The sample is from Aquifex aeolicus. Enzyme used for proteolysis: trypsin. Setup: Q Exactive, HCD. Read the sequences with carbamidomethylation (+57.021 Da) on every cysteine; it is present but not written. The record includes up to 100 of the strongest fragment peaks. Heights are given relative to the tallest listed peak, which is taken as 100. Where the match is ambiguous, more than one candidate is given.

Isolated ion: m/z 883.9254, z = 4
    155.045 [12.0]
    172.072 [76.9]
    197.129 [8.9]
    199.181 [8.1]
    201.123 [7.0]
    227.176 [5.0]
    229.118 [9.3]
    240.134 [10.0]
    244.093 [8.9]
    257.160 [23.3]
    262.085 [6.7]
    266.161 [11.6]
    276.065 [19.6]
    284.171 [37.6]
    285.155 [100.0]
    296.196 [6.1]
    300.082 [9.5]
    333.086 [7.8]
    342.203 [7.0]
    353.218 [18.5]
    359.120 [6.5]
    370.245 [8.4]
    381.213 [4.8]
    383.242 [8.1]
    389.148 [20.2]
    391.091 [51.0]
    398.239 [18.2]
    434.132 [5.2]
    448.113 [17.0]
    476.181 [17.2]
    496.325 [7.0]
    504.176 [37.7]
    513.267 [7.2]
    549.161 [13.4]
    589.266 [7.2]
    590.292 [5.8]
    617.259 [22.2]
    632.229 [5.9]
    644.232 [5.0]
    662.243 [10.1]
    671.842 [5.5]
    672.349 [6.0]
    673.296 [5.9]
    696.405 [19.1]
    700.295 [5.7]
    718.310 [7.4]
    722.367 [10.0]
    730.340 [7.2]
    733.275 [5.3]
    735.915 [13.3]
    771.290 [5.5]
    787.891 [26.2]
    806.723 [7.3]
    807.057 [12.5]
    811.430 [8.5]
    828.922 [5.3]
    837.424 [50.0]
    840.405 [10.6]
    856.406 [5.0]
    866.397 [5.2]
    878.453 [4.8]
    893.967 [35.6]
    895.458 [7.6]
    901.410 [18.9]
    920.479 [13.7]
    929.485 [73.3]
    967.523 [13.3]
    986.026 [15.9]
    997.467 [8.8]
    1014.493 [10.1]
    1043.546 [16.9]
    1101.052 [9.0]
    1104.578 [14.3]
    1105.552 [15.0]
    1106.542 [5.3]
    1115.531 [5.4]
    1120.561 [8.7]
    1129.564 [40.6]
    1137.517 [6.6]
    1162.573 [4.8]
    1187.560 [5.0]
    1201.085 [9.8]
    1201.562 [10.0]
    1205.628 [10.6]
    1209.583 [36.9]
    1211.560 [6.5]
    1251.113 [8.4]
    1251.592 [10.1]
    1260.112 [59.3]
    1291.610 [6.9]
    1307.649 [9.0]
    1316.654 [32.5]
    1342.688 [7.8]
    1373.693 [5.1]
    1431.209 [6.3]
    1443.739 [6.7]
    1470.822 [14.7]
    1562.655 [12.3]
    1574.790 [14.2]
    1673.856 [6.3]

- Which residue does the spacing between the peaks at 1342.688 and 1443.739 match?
  The observed gap, 101.051, agrees with the residue mass of threonine (T), 101.048.

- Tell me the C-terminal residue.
  Lysine, i.e. K.

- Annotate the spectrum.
  y2 +HK: 284.171
y3 +V: 383.242
y4 +L: 496.325
y6 +AE: 696.405
y7 +D: 811.430
y9 +GV: 967.523
y10 +H: 1104.578
y11 +T: 1205.628
y12 +H: 1342.688
y12^2+: 671.842
y13 +T: 1443.739
y13^2+: 722.367
y14 +M: 1574.790
y14^2+: 787.891
y15 +V: 1673.856
y15^2+: 837.424
y16^2+ +I: 893.967
y17^2+ +A: 929.485
y18^2+ +I: 986.026
y19^2+ +D: 1043.546
y20^2+ +D: 1101.052
y21^2+ +G: 1129.564
y22^2+ +C: 1209.583
y22^3+: 806.723
y23^2+ +T: 1260.112
y23^3+: 840.405
y24^2+ +L: 1316.654
b2 +GN: 172.072
b3 +L: 285.155
b4 +I: 398.239
b5 +D: 513.267
b6 +C: 673.296
b8 +DI: 901.410
b9 +L: 1014.493
b10 +T: 1115.531
b14: 1562.655
y2-18: 266.161
y17-18^2+: 920.479
y21-18^2+: 1120.561
y23-17^2+: 1251.592
y24-18^2+: 1307.649
b2-17: 155.045
b4-17: 381.213
b9-17: 997.467
a3: 257.160
a4: 370.245
internal-LI-28: 199.181
internal-ID-28: 201.123
internal-LI: 227.176
internal-ID: 229.118
internal-TC: 262.085
internal-DC: 276.065
internal-CGD: 333.086
internal-LID: 342.203
internal-IDC: 389.148
internal-DCD: 391.091
internal-TCGD: 434.132
internal-CGDD: 448.113
internal-IDCD: 504.176
y12^2+ isotope: 672.349
y22^3+ isotope: 807.057

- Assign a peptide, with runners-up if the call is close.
  GNLIDCDILTCGDDIAIVMTHTHGVDAELVHK
Assignment confidence: 0.99
Close rivals: none